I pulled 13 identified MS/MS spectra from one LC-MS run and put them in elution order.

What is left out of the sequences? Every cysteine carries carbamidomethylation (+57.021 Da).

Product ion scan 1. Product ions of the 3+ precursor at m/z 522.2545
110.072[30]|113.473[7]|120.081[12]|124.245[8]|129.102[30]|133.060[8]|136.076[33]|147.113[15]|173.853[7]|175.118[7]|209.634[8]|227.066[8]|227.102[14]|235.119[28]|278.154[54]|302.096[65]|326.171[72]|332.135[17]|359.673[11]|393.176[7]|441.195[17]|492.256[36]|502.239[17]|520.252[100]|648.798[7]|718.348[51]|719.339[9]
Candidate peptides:
1. HPDGIPLDPEVDMK at M+2 [0.99]
Intensity explained: 71%
Peak identities: Imm-H (110.072), y1-H2O (129.102), y1 (147.113), internal-PE (227.102), b2 (235.119), y2 (278.154), internal-PLD (326.171), b3-H2O (332.135), y6^2 (359.673), y3 (393.176), y4 (492.256), b5-H2O (502.239), b5 (520.252), y6 (718.348)

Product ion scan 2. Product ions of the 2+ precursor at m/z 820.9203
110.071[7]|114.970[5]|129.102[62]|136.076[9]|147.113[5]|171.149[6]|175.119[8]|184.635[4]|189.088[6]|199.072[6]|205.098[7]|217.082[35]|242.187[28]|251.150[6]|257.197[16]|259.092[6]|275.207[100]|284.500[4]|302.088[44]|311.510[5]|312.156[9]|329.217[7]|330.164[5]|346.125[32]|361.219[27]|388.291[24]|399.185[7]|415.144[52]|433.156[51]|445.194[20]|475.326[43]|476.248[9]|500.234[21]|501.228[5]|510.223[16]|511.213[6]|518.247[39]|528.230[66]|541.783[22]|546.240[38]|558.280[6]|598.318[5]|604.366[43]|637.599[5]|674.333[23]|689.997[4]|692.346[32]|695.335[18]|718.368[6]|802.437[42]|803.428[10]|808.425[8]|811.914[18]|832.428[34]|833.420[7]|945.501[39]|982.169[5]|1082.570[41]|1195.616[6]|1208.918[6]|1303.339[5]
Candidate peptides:
1. LSDELHLNEIDSVR at M+1 [0.98]
Intensity explained: 22%
Peak identities: Imm-H (110.071), y1 (175.119), y3 (361.219), b4 (445.194), y4 (476.248), y9^2 (541.783), b5 (558.280), y10^2 (598.318), b6 (695.335), y6 (718.368), b7 (808.425), parent-NH3^2 (811.914), y7 (832.428), y8 (945.501), y9 (1082.570)

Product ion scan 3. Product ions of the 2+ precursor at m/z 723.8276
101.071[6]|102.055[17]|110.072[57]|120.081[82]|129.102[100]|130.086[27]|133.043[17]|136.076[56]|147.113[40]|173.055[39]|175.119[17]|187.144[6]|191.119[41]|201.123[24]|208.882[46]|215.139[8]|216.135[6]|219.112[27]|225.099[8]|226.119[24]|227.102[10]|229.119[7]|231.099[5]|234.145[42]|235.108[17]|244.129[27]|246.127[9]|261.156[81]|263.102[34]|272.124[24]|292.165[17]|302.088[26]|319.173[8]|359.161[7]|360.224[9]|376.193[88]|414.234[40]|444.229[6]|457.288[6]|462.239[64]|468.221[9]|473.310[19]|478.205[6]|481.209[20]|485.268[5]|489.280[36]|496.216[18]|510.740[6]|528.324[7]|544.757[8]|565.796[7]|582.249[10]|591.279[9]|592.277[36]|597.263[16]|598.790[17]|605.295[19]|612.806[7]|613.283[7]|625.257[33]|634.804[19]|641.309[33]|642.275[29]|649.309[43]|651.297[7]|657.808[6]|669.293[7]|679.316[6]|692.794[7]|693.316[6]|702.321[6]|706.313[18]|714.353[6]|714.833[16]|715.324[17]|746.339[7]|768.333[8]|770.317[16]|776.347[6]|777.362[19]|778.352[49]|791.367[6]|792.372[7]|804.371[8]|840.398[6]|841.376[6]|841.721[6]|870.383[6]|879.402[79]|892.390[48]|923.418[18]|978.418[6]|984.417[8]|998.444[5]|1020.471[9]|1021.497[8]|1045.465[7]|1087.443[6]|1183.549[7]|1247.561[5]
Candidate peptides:
1. FDYKDWEPMSK at M+1 [0.99]
Intensity explained: 31%
Peak identities: Imm-E (102.055), Imm-F (120.081), y1-H2O (129.102), y1-NH3 (130.086), Imm-Y (136.076), y1 (147.113), y2-H2O (216.135), y2 (234.145), a2 (235.108), b2 (263.102), y4-H2O (444.229), y4 (462.239), y8^2 (510.740), y5 (591.279), y9^2 (592.277), b5 (669.293), y6 (777.362), y7 (892.390), b7 (984.417), y9 (1183.549)

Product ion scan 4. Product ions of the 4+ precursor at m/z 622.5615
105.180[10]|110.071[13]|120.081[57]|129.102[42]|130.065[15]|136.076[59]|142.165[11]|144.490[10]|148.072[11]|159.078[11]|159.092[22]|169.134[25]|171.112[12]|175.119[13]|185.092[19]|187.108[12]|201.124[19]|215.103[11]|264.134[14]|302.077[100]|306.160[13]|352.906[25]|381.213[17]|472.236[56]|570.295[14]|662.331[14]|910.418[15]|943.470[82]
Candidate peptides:
1. VDEKVDYSNLPSPVPYEELHR at M+1 [0.90]
Intensity explained: 40%
Peak identities: Imm-H (110.071), Imm-Y (136.076), y1 (175.119), a2 (187.108), b2 (215.103), internal-PSPV (381.213), b4 (472.236), y9^2 (570.295), y11^2 (662.331), y7 (943.470)

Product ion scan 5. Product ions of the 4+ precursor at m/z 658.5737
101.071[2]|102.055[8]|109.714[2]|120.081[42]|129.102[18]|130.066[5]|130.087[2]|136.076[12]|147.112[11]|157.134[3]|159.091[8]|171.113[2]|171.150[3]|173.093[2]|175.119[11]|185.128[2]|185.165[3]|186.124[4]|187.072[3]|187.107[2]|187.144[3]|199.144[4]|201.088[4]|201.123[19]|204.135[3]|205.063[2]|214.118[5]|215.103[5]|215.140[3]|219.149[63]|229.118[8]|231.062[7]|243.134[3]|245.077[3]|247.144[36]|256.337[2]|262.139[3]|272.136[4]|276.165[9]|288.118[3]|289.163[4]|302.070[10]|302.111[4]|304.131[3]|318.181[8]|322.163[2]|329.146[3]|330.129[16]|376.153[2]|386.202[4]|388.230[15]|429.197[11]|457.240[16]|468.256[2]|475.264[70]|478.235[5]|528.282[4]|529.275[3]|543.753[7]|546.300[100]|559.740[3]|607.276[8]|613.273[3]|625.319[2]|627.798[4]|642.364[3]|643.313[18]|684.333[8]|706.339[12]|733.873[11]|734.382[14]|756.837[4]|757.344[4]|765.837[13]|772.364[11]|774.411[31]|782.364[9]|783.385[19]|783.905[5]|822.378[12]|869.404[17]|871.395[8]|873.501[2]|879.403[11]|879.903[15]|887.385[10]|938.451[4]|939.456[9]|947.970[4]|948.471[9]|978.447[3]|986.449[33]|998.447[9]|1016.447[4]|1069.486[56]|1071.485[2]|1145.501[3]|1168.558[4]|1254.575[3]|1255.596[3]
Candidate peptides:
1. KGEAAWEDEEEKQINVDIASVNR at M+1 [0.99]
Intensity explained: 46%
Peak identities: Imm-Q (101.071), Imm-E (102.055), internal-IA-CO (157.134), Imm-W (159.091), internal-EA-CO (173.093), y1 (175.119), internal-IA (185.128), b2 (186.124), internal-GE (187.072), internal-SV (187.107), internal-EA (201.088), internal-DI-CO (201.123), internal-NV (214.118), internal-VD (215.103), internal-DI (229.118), internal-ED (245.077), y2-NH3 (272.136), y2 (289.163), b6^2 (322.163), internal-NVD (329.146), b4 (386.202), y3 (388.230), b5 (457.240), y4 (475.264), y5-NH3 (529.275), y5 (546.300), y6-NH3 (642.364), b6 (643.313), b13-H2O^2 (756.837), b13-H2O^2 13C (757.344), b13^2 (765.837), b7 (772.364), y7 (774.411), b14^2 (822.378), b15^2 (879.403), b15^2 13C (879.903), b8 (887.385), b17^2 (986.449)

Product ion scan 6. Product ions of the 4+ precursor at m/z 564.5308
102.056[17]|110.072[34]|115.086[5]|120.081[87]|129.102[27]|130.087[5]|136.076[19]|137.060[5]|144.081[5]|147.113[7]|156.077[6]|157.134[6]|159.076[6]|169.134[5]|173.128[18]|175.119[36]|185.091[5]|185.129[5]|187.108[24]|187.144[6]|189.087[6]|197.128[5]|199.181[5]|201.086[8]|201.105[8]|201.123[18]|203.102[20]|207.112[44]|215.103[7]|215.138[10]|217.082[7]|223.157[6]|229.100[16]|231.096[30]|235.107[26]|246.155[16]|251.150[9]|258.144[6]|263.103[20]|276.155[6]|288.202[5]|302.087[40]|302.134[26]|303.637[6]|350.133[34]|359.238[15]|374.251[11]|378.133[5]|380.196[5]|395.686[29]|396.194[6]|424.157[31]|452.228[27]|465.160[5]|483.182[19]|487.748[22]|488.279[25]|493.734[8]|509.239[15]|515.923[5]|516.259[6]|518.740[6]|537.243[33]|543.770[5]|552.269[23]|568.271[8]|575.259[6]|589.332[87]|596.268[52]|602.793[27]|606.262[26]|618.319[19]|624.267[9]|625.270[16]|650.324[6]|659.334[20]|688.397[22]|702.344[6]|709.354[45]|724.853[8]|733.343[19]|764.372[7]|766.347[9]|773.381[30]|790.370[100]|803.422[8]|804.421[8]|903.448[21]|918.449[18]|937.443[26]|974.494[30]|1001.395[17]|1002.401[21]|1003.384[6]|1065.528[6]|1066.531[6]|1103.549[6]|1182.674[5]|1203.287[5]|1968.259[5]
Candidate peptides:
1. LSEEHIPMLTEALGDEDKAR at M+1 [0.99]
Intensity explained: 42%
Peak identities: Imm-E (102.056), Imm-H (110.072), a2 (173.128), y1 (175.119), b2 (201.123), y2 (246.155), internal-TEA (302.134), y3 (374.251), y7^2 (395.686), y8^2 (452.228), internal-SEEH (483.182), y9^2 (487.748), y14^3 (515.923), y14^3 13C (516.259), y10^2 (552.269), a5 (568.271), b5 (596.268), y11^2 (602.793), y5 (618.319), y12-H2O^2 (650.324), y12^2 (659.334), b6 (709.354), y13^2 (724.853), y6 (733.343), y14-H2O^2 (764.372), y14^2 (773.381), y7 (790.370), y8 (903.448), b8 (937.443), y9 (974.494)

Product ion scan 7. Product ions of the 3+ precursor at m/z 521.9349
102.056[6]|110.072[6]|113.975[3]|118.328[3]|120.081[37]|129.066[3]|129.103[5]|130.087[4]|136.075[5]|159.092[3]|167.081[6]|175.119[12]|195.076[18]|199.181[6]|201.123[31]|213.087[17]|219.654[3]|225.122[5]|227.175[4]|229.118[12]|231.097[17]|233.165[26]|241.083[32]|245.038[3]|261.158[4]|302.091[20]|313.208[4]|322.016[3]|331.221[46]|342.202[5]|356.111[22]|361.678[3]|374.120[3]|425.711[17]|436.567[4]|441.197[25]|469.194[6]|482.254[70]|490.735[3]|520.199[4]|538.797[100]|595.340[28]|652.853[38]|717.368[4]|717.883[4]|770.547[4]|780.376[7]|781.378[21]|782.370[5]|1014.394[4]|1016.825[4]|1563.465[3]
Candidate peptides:
1. EEDILLQEFDRR at M+1 [0.99]
Intensity explained: 69%
Peak identities: a1 (102.056), Imm-F (120.081), y1 (175.119), internal-IL-CO (199.181), internal-DI-CO (201.123), internal-IL (227.175), internal-DI (229.118), a2 (231.097), b2-H2O (241.083), y2-H2O (313.208), y2 (331.221), internal-DIL (342.202), b3-H2O (356.111), b3 (374.120), y6^2 (425.711), b4-H2O (469.194), y7^2 (482.254), y8^2 (538.797), y9^2 (595.340), y10^2 (652.853), y11^2 (717.368)

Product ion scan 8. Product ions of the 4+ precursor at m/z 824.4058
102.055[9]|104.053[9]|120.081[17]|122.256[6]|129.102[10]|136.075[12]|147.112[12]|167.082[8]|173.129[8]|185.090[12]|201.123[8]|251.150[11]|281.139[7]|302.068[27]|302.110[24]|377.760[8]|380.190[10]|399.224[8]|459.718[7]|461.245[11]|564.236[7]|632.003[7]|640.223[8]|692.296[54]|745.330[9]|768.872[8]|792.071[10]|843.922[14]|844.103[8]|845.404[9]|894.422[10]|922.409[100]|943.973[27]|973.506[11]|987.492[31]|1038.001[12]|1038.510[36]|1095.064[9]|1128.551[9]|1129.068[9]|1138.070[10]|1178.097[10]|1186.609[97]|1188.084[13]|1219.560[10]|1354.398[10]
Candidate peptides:
1. RYEDQMVPSITSSLIRPEEDEESSLNLR at M+1 [0.90]
Intensity explained: 64%
Peak identities: Imm-E (102.055), Imm-M (104.053), Imm-Y (136.075), internal-PS-H2O (167.082), internal-SI-CO (173.129), internal-PS (185.090), internal-SI (201.123), internal-PSIT (399.224), b4 (564.236), b5 (692.296), y14^2 (843.922), b7 (922.409), y16^2 (943.973), b17^2 (987.492), y18^2 (1038.001), y18^2 13C (1038.510), y20-H2O^2 (1129.068), y20^2 (1138.070), y21-NH3^2 (1178.097), y21^2 (1186.609), b10 (1219.560)

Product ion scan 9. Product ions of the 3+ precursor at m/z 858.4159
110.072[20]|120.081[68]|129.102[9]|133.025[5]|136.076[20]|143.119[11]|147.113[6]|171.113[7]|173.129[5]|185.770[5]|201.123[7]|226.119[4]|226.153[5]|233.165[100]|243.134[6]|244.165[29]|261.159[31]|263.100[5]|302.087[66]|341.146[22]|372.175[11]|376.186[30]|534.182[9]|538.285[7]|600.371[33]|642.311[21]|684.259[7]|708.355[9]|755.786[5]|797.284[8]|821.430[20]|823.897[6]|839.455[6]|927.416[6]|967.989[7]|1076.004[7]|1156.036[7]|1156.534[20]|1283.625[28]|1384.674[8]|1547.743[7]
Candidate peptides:
1. LFDFDSSIVYTPDQNNDPLKDK at M+2 [0.90]
Intensity explained: 63%
Peak identities: Imm-F (120.081), y1-H2O (129.102), Imm-Y (136.076), y1 (147.113), internal-SI-CO (173.129), internal-SI (201.123), a2 (233.165), b2 (261.159), internal-FD (263.100), internal-PDQ (341.146), b3 (376.186), y5 (600.371), y11^2 (642.311), internal-PDQNND (684.259), y14^2 (823.897), y20^2 (1156.036), y20^2 13C (1156.534), y11 (1283.625), y12 (1384.674), y13 (1547.743)

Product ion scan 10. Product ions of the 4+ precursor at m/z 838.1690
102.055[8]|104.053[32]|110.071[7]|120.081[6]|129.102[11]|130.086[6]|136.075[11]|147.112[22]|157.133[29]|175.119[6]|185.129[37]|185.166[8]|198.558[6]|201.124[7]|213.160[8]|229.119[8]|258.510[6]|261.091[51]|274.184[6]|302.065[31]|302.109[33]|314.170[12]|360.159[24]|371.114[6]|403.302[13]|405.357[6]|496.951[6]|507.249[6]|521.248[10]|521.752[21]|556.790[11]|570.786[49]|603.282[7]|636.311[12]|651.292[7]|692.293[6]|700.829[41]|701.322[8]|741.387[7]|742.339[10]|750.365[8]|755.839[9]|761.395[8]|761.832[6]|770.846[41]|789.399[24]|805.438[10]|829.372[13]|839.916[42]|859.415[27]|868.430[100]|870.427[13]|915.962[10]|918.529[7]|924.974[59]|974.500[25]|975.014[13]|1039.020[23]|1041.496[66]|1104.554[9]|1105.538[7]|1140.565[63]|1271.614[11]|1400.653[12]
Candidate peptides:
1. VLVHEYEGNVMEVIGTGEEGMGVISEADKKK at M+2 [0.99]
Intensity explained: 72%
Peak identities: Imm-E (102.055), Imm-M (104.053), Imm-H (110.071), y1-H2O (129.102), y1-NH3 (130.086), Imm-Y (136.075), y1 (147.112), a2 (185.166), internal-IS (201.124), b2 (213.160), internal-EV (229.119), internal-ME (261.091), internal-VME (360.159), y3 (403.302), b9^2 (521.248), b9^2 13C (521.752), b10^2 (570.786), b11^2 (636.311), b12^2 (700.829), b6 (741.387), b13^2 (750.365), y15^2 (789.399), y7 (805.438), y16^2 (839.916), y17-H2O^2 (859.415), y17^2 (868.430), b7 (870.427), y18-H2O^2 (915.962), y8 (918.529), y18^2 (924.974), y19^2 (974.500), y20^2 (1039.020), b9 (1041.496), y21^2 (1104.554), b10 (1140.565), b11 (1271.614), b12 (1400.653)

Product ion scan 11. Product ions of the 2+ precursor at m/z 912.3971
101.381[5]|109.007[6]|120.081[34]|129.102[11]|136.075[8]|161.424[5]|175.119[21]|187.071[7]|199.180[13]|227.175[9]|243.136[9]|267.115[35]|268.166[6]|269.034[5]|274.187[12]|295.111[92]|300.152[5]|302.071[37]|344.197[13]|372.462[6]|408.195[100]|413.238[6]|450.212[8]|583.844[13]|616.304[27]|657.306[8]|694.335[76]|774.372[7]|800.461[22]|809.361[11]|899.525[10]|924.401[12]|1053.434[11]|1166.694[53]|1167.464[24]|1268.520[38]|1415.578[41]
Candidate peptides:
1. M[Oxidation]FLFTNEDDPFGSMR at M+1 [0.99]
Intensity explained: 63%
Peak identities: Imm-F (120.081), y1 (175.119), a2 (267.115), b2 (295.111), b3-CH4SO (344.197), b3 (408.195), y4 (450.212), y6 (694.335), y7 (809.361), y9 (1053.434), y10 (1167.464), y11 (1268.520), y12 (1415.578)

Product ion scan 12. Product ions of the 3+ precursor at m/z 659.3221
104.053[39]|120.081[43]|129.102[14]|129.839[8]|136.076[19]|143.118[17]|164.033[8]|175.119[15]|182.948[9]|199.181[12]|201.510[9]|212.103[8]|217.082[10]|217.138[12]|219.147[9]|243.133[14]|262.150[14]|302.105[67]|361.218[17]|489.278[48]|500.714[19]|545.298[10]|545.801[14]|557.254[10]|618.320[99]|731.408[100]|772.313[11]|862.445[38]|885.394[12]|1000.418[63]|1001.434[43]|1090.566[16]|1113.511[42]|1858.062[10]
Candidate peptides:
1. VM[Oxidation]DHCLIDLMLEQVSR at M+1 [0.98]
Intensity explained: 63%
Peak identities: Imm-M (104.053), y1 (175.119), internal-LE (243.133), y2 (262.150), y3 (361.218), y4 (489.278), b8^2 (500.714), b9^2 (557.254), y5 (618.320), y6 (731.408), b6 (772.313), y7 (862.445), b7 (885.394), b8 (1000.418), y9 (1090.566), b9 (1113.511)

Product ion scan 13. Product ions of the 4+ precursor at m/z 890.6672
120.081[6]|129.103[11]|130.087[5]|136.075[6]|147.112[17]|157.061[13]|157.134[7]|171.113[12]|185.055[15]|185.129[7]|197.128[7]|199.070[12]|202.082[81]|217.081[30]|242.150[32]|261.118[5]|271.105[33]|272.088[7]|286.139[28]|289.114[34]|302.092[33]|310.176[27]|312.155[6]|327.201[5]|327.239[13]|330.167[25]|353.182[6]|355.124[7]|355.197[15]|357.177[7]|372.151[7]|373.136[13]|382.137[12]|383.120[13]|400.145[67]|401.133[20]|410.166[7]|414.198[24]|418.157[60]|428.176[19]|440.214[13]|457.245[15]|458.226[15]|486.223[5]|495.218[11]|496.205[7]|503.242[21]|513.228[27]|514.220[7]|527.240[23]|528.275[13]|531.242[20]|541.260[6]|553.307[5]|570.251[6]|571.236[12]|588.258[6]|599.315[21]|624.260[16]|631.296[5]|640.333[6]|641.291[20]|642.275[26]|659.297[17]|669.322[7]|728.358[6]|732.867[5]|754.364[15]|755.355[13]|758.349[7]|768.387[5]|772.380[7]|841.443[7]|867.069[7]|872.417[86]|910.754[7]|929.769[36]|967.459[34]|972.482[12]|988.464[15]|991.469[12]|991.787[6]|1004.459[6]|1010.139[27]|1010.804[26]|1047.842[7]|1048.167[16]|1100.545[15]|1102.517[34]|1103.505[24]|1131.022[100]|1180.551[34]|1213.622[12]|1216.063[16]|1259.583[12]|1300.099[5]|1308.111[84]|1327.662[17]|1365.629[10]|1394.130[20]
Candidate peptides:
1. SNSELGAIGDPSAVGPMHDQMHNLQMLEAAFYK at M+1 [0.99]
Intensity explained: 79%
Peak identities: Imm-F (120.081), y1-H2O (129.103), y1-NH3 (130.087), Imm-Y (136.075), y1 (147.112), internal-AI-CO (157.134), internal-LG (171.113), b2-NH3 (185.055), internal-AI (185.129), internal-SE-H2O (199.070), b2 (202.082), internal-SE (217.081), internal-LQ (242.150), a3 (261.118), b3-H2O (271.105), b3-NH3 (272.088), internal-IGD (286.139), b3 (289.114), y2 (310.176), internal-SEL-H2O (312.155), internal-SEL (330.167), internal-PSAV (355.197), internal-AIGD (357.177), b4-H2O (400.145), b4-NH3 (401.133), b4 (418.157), y3-NH3 (440.214), y3 (457.245), a5 (503.242), b5-H2O (513.228), b5-NH3 (514.220), y4 (528.275), b5 (531.242), b6-H2O (570.251), b6-NH3 (571.236), b6 (588.258), y5 (599.315), b7-H2O (641.291), b7-NH3 (642.275), b7 (659.297), y6 (728.358), y12^2 (732.867), b8-H2O (754.364), b8-NH3 (755.355), b8 (772.380), y7 (841.443), y23^3 (872.417), y24^3 (910.754), y25^3 (929.769), y26^3 (967.459), y8 (972.482), y16^2 (988.464), y28^3 (1010.139), y29^3 (1047.842), y29^3 13C (1048.167), y9 (1100.545), y18^2 (1102.517), y19^2 (1131.022), y20^2 (1180.551), y10 (1213.622), y21^2 (1216.063), y22^2 (1259.583), y23^2 (1308.111), y11 (1327.662), y24^2 (1365.629), y25^2 (1394.130)

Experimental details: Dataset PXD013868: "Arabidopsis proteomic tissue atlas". Sample: Arabidopsis thaliana. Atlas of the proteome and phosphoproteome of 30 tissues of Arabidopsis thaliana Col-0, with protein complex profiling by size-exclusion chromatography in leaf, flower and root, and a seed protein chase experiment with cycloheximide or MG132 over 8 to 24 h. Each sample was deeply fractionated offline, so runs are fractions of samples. The sample: strain: Columbia-0; genotype: wild type. enzyme=trypsin. Which instrument and fragmentation? Q Exactive HF and HCD.